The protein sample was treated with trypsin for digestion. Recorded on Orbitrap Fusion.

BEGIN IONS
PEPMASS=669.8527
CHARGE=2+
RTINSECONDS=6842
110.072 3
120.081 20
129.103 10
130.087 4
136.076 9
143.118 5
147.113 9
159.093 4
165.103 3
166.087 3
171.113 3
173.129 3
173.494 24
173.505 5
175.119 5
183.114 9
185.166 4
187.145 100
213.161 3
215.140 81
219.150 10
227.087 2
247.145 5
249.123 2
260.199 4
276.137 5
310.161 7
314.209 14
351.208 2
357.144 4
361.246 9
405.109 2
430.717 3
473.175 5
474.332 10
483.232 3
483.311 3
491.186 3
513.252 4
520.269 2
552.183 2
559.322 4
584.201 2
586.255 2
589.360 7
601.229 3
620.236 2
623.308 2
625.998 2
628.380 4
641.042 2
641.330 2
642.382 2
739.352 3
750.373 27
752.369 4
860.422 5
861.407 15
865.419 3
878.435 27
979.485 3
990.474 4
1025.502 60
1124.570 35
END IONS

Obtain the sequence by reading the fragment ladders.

Precursor record: m/z 669.8527 | charge 2+ | neutral mass 1337.691 Da.

y series, C-terminal residue first, counted from water plus a proton (19.018):
y1 147.113: +128.095 = K
y2 260.199: +113.086 = L/I
y3 361.246: +101.047 = T
y4 474.332: +113.086 = L/I
y5 589.360: +115.028 = D
y6 750.373: +161.013 = C(+58.01)
y7 878.435: +128.062 = Q
y8 1025.502: +147.067 = F
y9 1124.570: +99.068 = V
Intact peptide (MH+) less the final y ion: 214.13 = a gap consistent with L/I + T

Stepping through the b ions from the N-terminus, beginning from a proton (1.007):
b2 215.140: +214.133 = a gap consistent with L/I + T
b3 314.209: +99.069 = V

What the steps support is {214.133}VFQC[+58.0055]DLTLK; they leave the rest open. Read L as L or I.

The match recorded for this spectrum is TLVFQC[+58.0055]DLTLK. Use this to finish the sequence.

TL accounts for the 214.133 gap (calc. 214.132).
Whole peptide: calculated 1337.690 Da, measured 1337.691.

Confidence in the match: near certain
Fragment matches:
120.081: immonium F
129.103: y1-H2O+
130.087: y1-NH3+
147.113: y1+
185.166: internal-LV-CO
187.145: a2+
213.161: internal-LV
215.140: b2+
219.150: internal-VF-CO
247.145: internal-VF
260.199: y2+
276.137: internal-FQ
314.209: b3+
361.246: y3+
405.109: internal-QC[+58.0055]D
430.717: y7-H2O++
474.332: y4+
491.186: internal-C[+58.0055]DLT
513.252: y8++
589.360: y5+
750.373: y6+
860.422: y7-H2O+
861.407: y7-NH3+
878.435: y7+
1025.502: y8+
1124.570: y9+